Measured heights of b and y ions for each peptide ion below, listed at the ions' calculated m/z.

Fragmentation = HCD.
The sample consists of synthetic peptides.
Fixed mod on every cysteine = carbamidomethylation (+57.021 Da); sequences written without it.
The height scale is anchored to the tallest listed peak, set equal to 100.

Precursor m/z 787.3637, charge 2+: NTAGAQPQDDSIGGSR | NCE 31
175.1190 ... 1 "y1"
216.0979 ... 17 "b2"
287.1350 ... 4 "b3"
319.1725 ... 2 "y3"
344.1565 ... 7 "b4"
376.1939 ... 6 "y4"
415.1936 ... 9 "b5"
467.7149 ... 1 "y9^2"
489.2780 ... 2 "y5"
516.2413 ... 8 "y10^2"
543.2521 ... 4 "b6"
576.3100 ... 9 "y6"
580.2706 ... 1 "y11^2"
679.8184 ... 1 "y14^2"
691.3369 ... 7 "y7"
806.3639 ... 5 "y8"
934.4225 ... 3 "y9"
1031.4752 ... 100 "y10"
1159.5338 ... 7 "y11"
1230.5709 ... 5 "y12"
1287.5924 ... 13 "y13"
1358.6295 ... 4 "y14"

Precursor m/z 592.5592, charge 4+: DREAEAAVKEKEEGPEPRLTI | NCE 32
132.1019 ... 14 "y1"
233.1496 ... 6 "y2"
236.6112 ... 1 "b4^2"
272.1353 ... 2 "b2"
300.1974 ... 8 "y5^2"
301.1324 ... 5 "b5^2"
336.6510 ... 8 "b6^2"
372.1696 ... 9 "b7^2"
401.1779 ... 3 "b3"
413.2451 ... 28 "y7^2"
421.7038 ... 1 "b8^2"
441.7558 ... 7 "y8^2"
452.8966 ... 2 "b12^3"
472.2150 ... 11 "b4"
485.7513 ... 1 "b9^2"
495.9109 ... 7 "b13^3"
502.3347 ... 2 "y4"
509.2789 ... 6 "y13^3"
514.9180 ... 10 "b14^3"
542.3017 ... 6 "y14^3"
547.2689 ... 7 "b15^3"
550.2725 ... 7 "b10^2"
565.9807 ... 5 "y15^3"
570.7984 ... 1 "y10^2"
589.6597 ... 16 "y16^3"
590.2831 ... 19 "b16^3"
599.3875 ... 100 "y5"
601.2576 ... 37 "b5"
614.3200 ... 7 "b11^2"
634.8459 ... 4 "y11^2"
656.3530 ... 1 "y18^3"
672.2947 ... 28 "b6"
674.6677 ... 3 "b18^3"
678.8413 ... 5 "b12^2"
699.3672 ... 11 "y12^2"
712.3624 ... 4 "b19^3"
728.4301 ... 9 "y6"
743.3318 ... 39 "b7"
746.0450 ... 10 "b20^3"
751.4009 ... 2 "y20^3"
763.4147 ... 25 "y13^2"
771.8734 ... 16 "b14^2"
812.9489 ... 9 "y14^2"
825.4828 ... 12 "y7"
842.4003 ... 13 "b8"
848.4674 ... 4 "y15^2"
882.5043 ... 9 "y8"
883.9860 ... 2 "y16^2"
884.9210 ... 3 "b16^2"
970.4952 ... 2 "b9"
1011.5469 ... 3 "y9"
1099.5378 ... 1 "b10"
1140.5895 ... 1 "y10"

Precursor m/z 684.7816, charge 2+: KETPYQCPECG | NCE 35
236.0699 ... 100 "y2"
258.1448 ... 12 "b2"
359.1925 ... 41 "b3"
365.1125 ... 5 "y3"
374.1872 ... 5 "b6^2"
454.2025 ... 6 "b7^2"
462.1653 ... 58 "y4"
619.3086 ... 8 "b5"
622.1960 ... 27 "y5"
747.3672 ... 24 "b6"
750.2545 ... 3 "y6"
907.3978 ... 36 "b7"
1010.3706 ... 7 "y8"
1133.4932 ... 23 "b9"

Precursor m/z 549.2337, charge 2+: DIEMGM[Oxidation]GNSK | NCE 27
147.1128 ... 6 "y1"
229.1183 ... 58 "b2"
234.1448 ... 6 "y2"
358.1609 ... 36 "b3"
405.2092 ... 24 "y4"
435.1782 ... 10 "y8^2"
609.2661 ... 49 "y6"
740.3066 ... 66 "y7"
869.3492 ... 100 "y8"

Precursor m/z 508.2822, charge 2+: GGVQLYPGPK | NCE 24
115.0502 ... 1 "b2"
147.1128 ... 1 "y1"
214.1186 ... 36 "b3"
244.1656 ... 3 "y2"
281.1552 ... 1 "y5^2"
301.1870 ... 7 "y3"
342.1772 ... 20 "b4"
398.2398 ... 53 "y4"
401.7265 ... 34 "y7^2"
451.2607 ... 20 "y8^2"
455.2613 ... 17 "b5"
479.7715 ... 1 "y9^2"
561.3031 ... 77 "y5"
618.3246 ... 7 "b6"
674.3872 ... 100 "y6"
715.3774 ... 1 "b7"
802.4457 ... 81 "y7"
869.4516 ... 1 "b9"
901.5142 ... 3 "y8"

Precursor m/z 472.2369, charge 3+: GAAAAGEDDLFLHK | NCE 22
129.0659 ... 28 "b2"
147.1128 ... 7 "y1"
200.1030 ... 29 "b3"
271.1401 ... 13 "b4"
284.1717 ... 6 "y2"
342.1772 ... 6 "b5"
386.7213 ... 2 "y6^2"
397.2558 ... 3 "y3"
508.7560 ... 2 "y8^2"
537.2667 ... 49 "y9^2"
544.3242 ... 6 "y4"
572.7853 ... 100 "y10^2"
608.3038 ... 72 "y11^2"
643.8224 ... 85 "y12^2"
679.3409 ... 2 "y13^2"
772.4352 ... 3 "y6"
887.4622 ... 6 "y7"
1073.5262 ... 4 "y9"

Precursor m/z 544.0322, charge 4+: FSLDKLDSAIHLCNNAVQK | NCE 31
147.1128 ... 15 "y1"
235.1077 ... 17 "b2"
275.1714 ... 10 "y2"
374.2398 ... 5 "y3"
410.2160 ... 2 "b7^2"
445.2769 ... 3 "y4"
463.2187 ... 2 "b4"
542.2719 ... 13 "y9^2"
559.3198 ... 2 "y5"
570.9700 ... 10 "y15^3"
591.3137 ... 1 "b5"
598.8138 ... 4 "y10^2"
609.3124 ... 18 "y16^3"
614.3220 ... 3 "b11^2"
633.6525 ... 1 "b17^3"
634.3324 ... 5 "y11^2"
647.0070 ... 35 "y17^3"
673.3628 ... 9 "y6"
676.0177 ... 83 "y18^3"
676.3387 ... 100 "b18^3"
677.8484 ... 11 "y12^2"
735.3619 ... 24 "y13^2"
791.9039 ... 28 "y14^2"
807.9009 ... 3 "b14^2"
819.4247 ... 2 "b7"
833.3934 ... 13 "y7"
855.9514 ... 5 "y15^2"
864.9223 ... 4 "b15^2"
900.4409 ... 3 "b16^2"
913.4649 ... 8 "y16^2"
946.4775 ... 10 "y8"
1083.5364 ... 5 "y9"

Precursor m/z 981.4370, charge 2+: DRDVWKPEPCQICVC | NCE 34
179.0485 ... 37 "y1"
272.1353 ... 7 "b2"
278.1169 ... 12 "y2"
387.1623 ... 25 "b3"
438.1476 ... 11 "y3"
486.2307 ... 19 "b4"
513.7538 ... 3 "b8^2"
551.2316 ... 4 "y4"
562.2802 ... 3 "b9^2"
642.2955 ... 3 "b10^2"
672.3100 ... 48 "b5"
706.3248 ... 20 "b11^2"
762.8668 ... 14 "b12^2"
800.4050 ... 100 "b6"
842.8821 ... 16 "b13^2"
892.4164 ... 7 "b14^2"
897.4577 ... 4 "b7"
923.9235 ... 2 "y14^2"
936.3736 ... 21 "y7"
1026.5004 ... 39 "b8"
1123.5531 ... 2 "b9"
1162.4690 ... 10 "y9"
1290.5640 ... 4 "y10"
1411.6423 ... 2 "b11"